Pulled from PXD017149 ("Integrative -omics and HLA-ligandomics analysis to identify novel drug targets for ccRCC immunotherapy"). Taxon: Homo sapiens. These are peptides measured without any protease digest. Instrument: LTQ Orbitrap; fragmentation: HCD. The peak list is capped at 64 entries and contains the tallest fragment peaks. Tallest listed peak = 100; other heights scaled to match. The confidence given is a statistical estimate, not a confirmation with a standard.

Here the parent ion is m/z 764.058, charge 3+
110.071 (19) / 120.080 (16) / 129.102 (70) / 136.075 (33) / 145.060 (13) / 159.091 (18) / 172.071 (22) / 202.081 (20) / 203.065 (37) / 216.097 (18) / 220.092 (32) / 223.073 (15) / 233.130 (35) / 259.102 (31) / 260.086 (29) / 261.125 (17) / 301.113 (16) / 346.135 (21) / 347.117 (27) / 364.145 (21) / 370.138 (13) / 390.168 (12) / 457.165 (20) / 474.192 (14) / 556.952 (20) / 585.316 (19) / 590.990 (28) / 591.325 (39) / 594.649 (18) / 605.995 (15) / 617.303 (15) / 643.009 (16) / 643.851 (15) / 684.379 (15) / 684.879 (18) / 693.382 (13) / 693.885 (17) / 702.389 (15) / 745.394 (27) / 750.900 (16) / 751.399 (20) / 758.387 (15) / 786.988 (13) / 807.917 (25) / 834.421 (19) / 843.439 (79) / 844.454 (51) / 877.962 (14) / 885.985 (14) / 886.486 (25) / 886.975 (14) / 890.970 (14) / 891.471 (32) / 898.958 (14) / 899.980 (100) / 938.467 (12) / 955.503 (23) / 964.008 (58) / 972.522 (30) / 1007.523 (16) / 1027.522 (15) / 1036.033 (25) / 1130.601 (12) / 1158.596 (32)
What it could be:
- YPREAKVQWKVDNALQSGNS (99%)
Calculated mass: 2289.1502 Da; Explained intensity: 66%; Backbone bonds with an ion: 14 of 19; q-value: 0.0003; Measured neutral mass: 2289.152 Da; Order taken from the database: Y1-P2, R3-A5, V7-Q8, N19-S20
Marked peaks:
220.09 → y2 +NS
364.15 → y4 +SG
261.13 → b2 +YP
617.30 → b5 +REA
745.39 → b6 +K
972.52 → b8 +VQ
1158.60 → b9 +W
643.85 → b10++ +K
693.38 → b11++ +V
750.90 → b12++ +D
807.92 → b13++ +N
843.44 → b14++ +A
899.98 → b15++ +L
964.01 → b16++ +Q
1007.52 → b17++ +S
1036.03 → b18++ +G
202.08 → y2-H2O
203.07 → y2-NH3
259.10 → y3-H2O
260.09 → y3-NH3
346.14 → y4-H2O
347.12 → y4-NH3
474.19 → y5-H2O
955.50 → b8-NH3
684.38 → b11-H2O++
890.97 → b15-H2O++
891.47 → b15-NH3++
1027.52 → b18-NH3++
233.13 → a2
1130.60 → a9
145.06 → SG internal
172.07 → GN internal
216.10 → QS internal
301.11 → DNA internal
136.08 → immonium Y
159.09 → immonium W
684.88 → b11-H2O++ iso1
693.89 → b11++ iso1
751.40 → b12++ iso1